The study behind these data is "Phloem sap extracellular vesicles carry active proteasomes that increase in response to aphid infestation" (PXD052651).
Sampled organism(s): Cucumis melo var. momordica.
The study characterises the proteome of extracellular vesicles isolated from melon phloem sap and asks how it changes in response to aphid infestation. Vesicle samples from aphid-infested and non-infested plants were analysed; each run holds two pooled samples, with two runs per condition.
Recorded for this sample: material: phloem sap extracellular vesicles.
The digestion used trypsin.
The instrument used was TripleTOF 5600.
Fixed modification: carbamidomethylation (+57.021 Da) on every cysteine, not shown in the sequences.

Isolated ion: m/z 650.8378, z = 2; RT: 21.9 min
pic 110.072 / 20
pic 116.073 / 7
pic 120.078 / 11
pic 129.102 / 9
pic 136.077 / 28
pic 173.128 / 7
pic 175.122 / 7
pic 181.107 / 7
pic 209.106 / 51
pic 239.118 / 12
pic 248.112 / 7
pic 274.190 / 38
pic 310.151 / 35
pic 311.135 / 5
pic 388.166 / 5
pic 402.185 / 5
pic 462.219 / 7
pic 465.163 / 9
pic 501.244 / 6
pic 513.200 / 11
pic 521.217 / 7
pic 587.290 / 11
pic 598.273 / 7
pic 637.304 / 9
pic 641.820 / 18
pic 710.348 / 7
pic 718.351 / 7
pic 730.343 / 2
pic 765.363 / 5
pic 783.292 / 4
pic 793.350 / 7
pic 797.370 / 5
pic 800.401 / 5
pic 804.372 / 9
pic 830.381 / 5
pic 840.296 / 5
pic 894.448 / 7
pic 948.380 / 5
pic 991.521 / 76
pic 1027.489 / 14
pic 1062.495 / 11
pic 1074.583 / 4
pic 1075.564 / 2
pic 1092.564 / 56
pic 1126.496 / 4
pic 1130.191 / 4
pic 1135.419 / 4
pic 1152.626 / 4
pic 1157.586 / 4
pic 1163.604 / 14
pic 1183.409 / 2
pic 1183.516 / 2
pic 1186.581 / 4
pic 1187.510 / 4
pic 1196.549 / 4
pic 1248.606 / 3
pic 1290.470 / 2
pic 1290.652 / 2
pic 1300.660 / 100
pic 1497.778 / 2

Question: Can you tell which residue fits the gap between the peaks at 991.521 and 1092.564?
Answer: Observed 101.043, residue mass 101.048, matched to threonine (T).

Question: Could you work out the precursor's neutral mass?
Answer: 1299.661 Da, obtained as 2 × (m/z − 1.00728).

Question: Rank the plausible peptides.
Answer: {"HATPALYSADVR": 0.99}

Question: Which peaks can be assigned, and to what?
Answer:
* 110.072 = immonium H
* 136.077 = immonium Y
* 175.122 = y1
* 181.107 = a2
* 209.106 = b2
* 274.190 = y2
* 310.151 = b3
* 641.820 = precursor-H2O++
* 710.348 = y6
* 894.448 = b9-H2O
* 991.521 = y9
* 1027.489 = b10
* 1092.564 = y10
* 1163.604 = y11
* 1300.660 = precursor